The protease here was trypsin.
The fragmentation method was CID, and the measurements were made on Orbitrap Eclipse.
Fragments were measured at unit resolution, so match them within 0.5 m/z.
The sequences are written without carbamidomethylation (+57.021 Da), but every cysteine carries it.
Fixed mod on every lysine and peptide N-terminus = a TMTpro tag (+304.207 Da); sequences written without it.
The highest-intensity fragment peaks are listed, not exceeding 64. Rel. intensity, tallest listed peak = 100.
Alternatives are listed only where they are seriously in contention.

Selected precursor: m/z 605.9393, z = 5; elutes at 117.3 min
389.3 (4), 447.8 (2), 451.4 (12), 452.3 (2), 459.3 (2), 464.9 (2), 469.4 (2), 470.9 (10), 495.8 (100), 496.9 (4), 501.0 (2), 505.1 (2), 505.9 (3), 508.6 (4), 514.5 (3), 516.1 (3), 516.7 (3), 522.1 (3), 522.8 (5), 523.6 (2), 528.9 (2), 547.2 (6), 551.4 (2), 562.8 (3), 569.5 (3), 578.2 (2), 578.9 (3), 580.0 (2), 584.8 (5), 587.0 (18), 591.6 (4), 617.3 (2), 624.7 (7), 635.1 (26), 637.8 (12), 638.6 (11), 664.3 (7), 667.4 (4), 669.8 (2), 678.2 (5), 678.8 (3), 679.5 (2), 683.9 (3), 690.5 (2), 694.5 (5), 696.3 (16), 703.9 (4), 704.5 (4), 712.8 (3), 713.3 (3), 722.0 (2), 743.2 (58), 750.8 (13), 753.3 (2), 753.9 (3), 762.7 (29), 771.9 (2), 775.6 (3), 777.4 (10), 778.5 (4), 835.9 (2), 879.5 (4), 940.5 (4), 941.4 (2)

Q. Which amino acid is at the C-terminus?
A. Lysine, symbol K.

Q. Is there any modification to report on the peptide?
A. None to report.

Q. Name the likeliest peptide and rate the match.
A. MLDLYSQISSVPIGYNHPALAK, 99%

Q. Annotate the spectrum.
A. 451.4 (y1); 637.8 (y9++); 743.2 (y11++); 495.8 (y11+++); 587.0 (y14+++); 696.3 (y17+++); 750.8 (y18+++); 664.3 (b3); 777.4 (b4); 762.7 (b11-H2O++); 470.9 (y6++ or b5++); 635.1 (b8++ or y3); 452.3 (y1 isotope); 778.5 (b4 isotope)

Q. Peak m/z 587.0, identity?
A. The annotation at m/z 587.0 is y14+++, which stands for the last 14 residues (SSVPIGYNHPALAK), charge 3+.

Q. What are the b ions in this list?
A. b3 and b4.